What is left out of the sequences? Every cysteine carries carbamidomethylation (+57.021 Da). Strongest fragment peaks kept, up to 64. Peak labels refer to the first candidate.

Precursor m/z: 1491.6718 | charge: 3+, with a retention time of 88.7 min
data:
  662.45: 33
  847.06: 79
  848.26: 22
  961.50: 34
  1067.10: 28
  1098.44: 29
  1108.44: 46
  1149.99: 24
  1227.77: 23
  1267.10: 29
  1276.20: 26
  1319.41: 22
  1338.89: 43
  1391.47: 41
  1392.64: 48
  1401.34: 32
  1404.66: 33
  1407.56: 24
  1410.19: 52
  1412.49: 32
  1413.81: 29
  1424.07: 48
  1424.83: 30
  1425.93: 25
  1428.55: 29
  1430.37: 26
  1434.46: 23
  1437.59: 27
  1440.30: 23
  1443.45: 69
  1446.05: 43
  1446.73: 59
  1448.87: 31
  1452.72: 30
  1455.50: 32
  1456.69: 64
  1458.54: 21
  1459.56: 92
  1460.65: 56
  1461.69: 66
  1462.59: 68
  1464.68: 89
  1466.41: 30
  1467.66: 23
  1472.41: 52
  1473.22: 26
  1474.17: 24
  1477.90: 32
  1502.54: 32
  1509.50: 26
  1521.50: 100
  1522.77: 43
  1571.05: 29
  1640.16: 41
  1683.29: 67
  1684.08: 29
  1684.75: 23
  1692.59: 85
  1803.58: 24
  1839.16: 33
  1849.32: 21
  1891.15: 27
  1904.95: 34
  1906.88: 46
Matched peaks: {"662.45": "y6", "961.50": "y9", "1108.44": "y10", "1692.59": "y15", "1098.44": "y19^2", "1276.20": "y22^2", "1391.47": "y24^2", "1571.05": "y27^2", "1640.16": "y28^2", "1267.10": "y22-H2O^2", "1428.55": "b13-NH3", "1430.37": "b25-H2O^2"}
ID: FAESTEISELSHNFVMVNLEDEEEPKDEDFSPDGGYIPR with an M+1 precursor
Reliability: tentative, 40%
Other possibilities: FAESTEISELSHN[Deamidated]FVMVNLEDEEEPKDEDFSPDGGYIPR (doubtful, 30%); FAESTEISELSHNFVMVN[Deamidated]LEDEEEPKDEDFSPDGGYIPR (doubtful, 10%)
Measured neutral mass: 4471.994 Da (M+1 peak)

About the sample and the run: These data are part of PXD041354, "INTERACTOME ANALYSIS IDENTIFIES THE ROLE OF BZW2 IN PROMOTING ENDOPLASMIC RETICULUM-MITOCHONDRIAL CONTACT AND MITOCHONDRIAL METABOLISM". The origin of the sample is Homo sapiens. Conditions of this sample: strain: HEK293; material: cells; genotype: stable BZW2 expression; extract: anti-FLAG immunoprecipitation. Proteins were subjected to digestion with trypsin. Recorded with CID fragmentation (instrument: Orbitrap Fusion). Low-resolution MS/MS; allow 0.5 m/z on fragment masses.